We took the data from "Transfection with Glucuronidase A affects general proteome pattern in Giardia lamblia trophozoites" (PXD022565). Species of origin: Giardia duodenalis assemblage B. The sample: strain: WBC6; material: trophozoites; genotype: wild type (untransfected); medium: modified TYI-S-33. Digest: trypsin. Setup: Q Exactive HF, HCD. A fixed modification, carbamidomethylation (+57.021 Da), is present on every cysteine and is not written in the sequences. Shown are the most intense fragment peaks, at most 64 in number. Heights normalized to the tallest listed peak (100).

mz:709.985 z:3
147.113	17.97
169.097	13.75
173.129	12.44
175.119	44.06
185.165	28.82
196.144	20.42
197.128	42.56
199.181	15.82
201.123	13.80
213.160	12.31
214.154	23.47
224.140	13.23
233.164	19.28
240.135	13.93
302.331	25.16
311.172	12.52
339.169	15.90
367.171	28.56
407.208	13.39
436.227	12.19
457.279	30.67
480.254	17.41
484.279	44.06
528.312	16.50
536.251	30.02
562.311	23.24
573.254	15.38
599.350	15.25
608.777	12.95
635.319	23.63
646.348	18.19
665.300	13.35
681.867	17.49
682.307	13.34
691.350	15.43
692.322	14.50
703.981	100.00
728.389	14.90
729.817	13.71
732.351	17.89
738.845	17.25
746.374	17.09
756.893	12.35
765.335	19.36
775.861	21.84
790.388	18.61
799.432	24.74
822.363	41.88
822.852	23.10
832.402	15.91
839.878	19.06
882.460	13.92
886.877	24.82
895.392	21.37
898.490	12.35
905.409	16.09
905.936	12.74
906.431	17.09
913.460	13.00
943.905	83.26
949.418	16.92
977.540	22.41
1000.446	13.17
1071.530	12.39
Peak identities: 703.981 [parent-H2O+++], 175.119 [y1], 895.392 [b8-NH3], 765.335 [b7], 839.878 [y14++], 738.845 [y12++], 573.254 [y9++], 682.307 [y11++], 608.777 [y10++]
Candidate sequences:
  ANTYSDLFAPPDEECSRR	90%
PTMs: only the fixed ones
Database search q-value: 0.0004